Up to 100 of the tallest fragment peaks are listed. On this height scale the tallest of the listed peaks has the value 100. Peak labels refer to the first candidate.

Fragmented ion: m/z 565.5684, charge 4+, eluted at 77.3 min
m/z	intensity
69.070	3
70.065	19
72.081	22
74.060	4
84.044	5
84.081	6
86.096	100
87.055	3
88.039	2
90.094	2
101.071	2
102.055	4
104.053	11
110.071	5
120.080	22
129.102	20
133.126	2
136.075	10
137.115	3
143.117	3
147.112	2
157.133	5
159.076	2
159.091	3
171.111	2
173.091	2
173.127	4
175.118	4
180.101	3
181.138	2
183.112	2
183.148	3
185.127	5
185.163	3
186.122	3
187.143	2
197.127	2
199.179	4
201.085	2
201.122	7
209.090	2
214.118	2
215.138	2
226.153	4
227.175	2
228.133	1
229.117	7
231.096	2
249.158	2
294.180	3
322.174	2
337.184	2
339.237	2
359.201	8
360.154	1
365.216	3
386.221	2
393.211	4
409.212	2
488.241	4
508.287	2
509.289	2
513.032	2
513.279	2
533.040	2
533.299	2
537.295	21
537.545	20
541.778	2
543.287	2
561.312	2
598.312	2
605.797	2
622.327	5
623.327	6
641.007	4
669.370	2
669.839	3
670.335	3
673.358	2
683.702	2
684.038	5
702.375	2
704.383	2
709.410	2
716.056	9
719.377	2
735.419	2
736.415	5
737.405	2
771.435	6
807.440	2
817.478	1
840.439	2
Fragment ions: y1 +R (175.118), y3 +PS (359.201), y4 +E (488.241), y6 +GK (673.358), y6++ (337.184), y10++ (605.797), y11++ +K (669.839), y12++ +V (719.377), y14++ +Q(deam)L (840.439), y16+++ +IQ (641.007), y17+++ +K (683.702), y17++++ (513.032), y18+++ +P (716.056), y18++++ (537.295), b3 +IPK (339.237), a2 (183.148), p-NH3++++ (561.312), GK internal (186.122), PK internal (226.153), imm. P (70.065), imm. V (72.081), imm. E-H2O (84.044), imm. K-NH3 (84.081), imm. L/I (86.096), imm. N (87.055), imm. Q (101.071), imm. E (102.055), imm. F (120.080), y17++++ isotope (513.279), y18++++ isotope (537.545), y11++ isotope (670.335)
Best match: IPKIQQ(deam)LVKEFFNGKEPSR, 0.80 / IPKIQ(deam)QLVKEFFNGKEPSR, 0.15
Protein: Endoplasmic reticulum chaperone BiP (HSPA5, P11021) | Position in protein: 368-386 | Precursor neutral mass: 2258.244 Da

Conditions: The sample was obtained from Homo sapiens. Recorded for this sample: strain: U2OS; material: cells; method: SILAC labelling, Q Exactive. The proteins were cleaved with trypsin. Precursors were fragmented using HCD.